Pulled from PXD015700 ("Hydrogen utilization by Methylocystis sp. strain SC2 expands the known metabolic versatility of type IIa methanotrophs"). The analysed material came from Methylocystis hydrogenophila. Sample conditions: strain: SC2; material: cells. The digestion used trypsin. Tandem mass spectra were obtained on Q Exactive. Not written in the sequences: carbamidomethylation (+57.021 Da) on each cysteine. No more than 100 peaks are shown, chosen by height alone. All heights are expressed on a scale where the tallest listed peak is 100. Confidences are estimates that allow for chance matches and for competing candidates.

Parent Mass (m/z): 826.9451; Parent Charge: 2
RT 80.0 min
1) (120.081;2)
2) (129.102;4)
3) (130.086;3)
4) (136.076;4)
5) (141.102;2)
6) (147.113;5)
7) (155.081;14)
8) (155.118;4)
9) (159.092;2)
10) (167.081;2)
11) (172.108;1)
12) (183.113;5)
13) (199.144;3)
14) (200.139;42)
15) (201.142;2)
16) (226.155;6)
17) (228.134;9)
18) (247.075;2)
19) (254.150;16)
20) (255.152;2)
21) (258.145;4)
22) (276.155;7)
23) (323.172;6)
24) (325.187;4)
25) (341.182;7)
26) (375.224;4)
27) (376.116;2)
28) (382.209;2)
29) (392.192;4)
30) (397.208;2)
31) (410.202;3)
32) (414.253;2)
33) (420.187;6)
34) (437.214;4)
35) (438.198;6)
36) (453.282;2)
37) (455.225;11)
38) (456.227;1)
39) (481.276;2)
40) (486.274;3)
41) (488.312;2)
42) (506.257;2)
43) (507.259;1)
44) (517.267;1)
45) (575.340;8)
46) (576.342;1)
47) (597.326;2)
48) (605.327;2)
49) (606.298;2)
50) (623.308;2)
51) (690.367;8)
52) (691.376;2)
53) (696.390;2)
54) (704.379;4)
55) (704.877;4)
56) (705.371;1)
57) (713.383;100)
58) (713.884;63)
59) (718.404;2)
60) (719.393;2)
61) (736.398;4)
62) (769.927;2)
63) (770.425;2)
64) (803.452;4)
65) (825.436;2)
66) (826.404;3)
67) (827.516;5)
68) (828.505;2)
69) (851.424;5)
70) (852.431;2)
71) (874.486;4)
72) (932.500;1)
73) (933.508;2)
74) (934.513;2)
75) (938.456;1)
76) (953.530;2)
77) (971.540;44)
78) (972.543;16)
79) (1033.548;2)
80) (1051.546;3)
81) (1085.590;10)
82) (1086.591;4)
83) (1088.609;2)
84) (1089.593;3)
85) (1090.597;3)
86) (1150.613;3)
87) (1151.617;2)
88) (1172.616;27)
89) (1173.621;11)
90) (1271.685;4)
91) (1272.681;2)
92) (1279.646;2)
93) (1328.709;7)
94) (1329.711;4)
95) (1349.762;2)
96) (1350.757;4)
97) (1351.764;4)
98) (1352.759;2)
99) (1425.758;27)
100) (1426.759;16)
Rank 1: NLPGVSNPAIDSLVEK 0.99
Modified residues: none | Molecular formula: C72H121N19O25 | Calculated mass: 1651.8781 Da | Explained intensity: 78% | Cleavages seen: 15 of 15
Labelled peaks: 713.383 y14(2+); 713.884 y14(2+) M+1; 971.540 y9; 200.139 a2; 1425.758 y14; 1172.616 y11; 1426.759 y14 M+1; 972.543 y9 M+1; 254.150 internal PGV; 155.081 internal PG; 1173.621 y11 M+1; 455.225 internal PGVSN; 1085.590 y10; 228.134 b2; 690.367 y6; 575.340 y5; 276.155 y2; 1328.709 y13; 341.182 internal PGVS; 147.113 y1; 1329.711 y13 M+1; 258.145 y2-H2O; 803.452 y7; 874.486 y8; 704.379 y14-H2O(2+); 325.187 b3; 1086.591 y10 M+1; 375.224 y3; 704.877 y14-H2O(2+) M+1; 1271.685 y12; 129.102 y1-H2O; 486.274 y9(2+); 130.086 y1-NH3; 397.208 internal PAID; 770.425 y15(2+) M+1; 481.276 b5; 201.142 a2 M+1; 597.326 internal PAIDSL; 769.927 y15(2+); 691.376 y6 M+1; 453.282 a5; 488.312 y4; 382.209 b4; 1272.681 y12 M+1; 953.530 y9-H2O; 255.152 internal PGV M+1; 456.227 internal PGVSN M+1; 576.342 y5 M+1
Looks chimeric with: MDEWGVDVIVSGSQK/2 at m/z 825.39, with 247.075 b2; 376.116 b3; 506.257 y5; 605.327 y6; 932.500 y9